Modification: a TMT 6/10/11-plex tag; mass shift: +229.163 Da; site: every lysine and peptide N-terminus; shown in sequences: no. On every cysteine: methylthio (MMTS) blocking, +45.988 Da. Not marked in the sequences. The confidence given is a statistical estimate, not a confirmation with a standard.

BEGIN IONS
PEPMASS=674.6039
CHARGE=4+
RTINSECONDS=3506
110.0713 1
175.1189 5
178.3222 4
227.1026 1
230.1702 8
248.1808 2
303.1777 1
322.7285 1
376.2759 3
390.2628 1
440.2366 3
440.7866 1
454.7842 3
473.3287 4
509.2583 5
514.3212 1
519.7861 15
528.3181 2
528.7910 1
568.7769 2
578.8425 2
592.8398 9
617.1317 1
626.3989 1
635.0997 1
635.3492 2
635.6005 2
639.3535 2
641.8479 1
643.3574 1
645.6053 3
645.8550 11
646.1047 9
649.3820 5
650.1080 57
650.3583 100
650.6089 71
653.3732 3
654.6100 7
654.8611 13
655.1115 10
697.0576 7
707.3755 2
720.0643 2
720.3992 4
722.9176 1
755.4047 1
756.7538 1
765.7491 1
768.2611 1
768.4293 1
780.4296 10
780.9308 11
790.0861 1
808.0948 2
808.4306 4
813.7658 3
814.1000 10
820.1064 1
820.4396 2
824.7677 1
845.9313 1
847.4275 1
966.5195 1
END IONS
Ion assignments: 175.1189 [y1 +R] | 303.1777 [y2 +Q] | 440.2366 [y3 +H] | 568.7769 [y7(2+)] | 322.7285 [b2(2+) +GK] | 454.7842 [b4(2+) +YT] | 528.3181 [b5(2+) +F] | 592.8398 [b6(2+) +E] | 649.3820 [b7(2+) +I] | 722.9176 [b8(2+) +F] | 780.4296 [b9(2+) +D] | 697.0576 [b12(3+) +GKD] | 509.2583 [y4-98] | 519.7861 [y7-98(2+)] | 707.3755 [y10-98(2+)] | 650.1080 [prec-98(4+)] | 110.0713 [Imm-H] | 230.1702 [tag ion] | 650.3583 [prec-98(4+) M+1] | 650.6089 [prec-98(4+) M+2] | 780.9308 [b9(2+) M+1]
Potential peptides: {"GKYTFEIFDGKDS(+79.97)HQR": 0.99}
Modifications: phosphorylation on S13
Calculated mass: 2694.3776 Da
Mass error: +3.3 ppm
Share of listed intensity explained: 71%
Cleavages seen: 11 of 15
Protein's organism: Mus musculus
Measured neutral mass: 2694.386 Da

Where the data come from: The sample was prepared from Mus musculus. Experimental condition: strain: C57BL/6J; material: quadriceps muscle; extract: TiO2 phosphopeptide enrichment (acetyl-lysine flow-through); sex: male; mixed groups: young, aged, aged + Corylin, pooled reference. Protein cleavage by trypsin. The instrument was Orbitrap Fusion Lumos.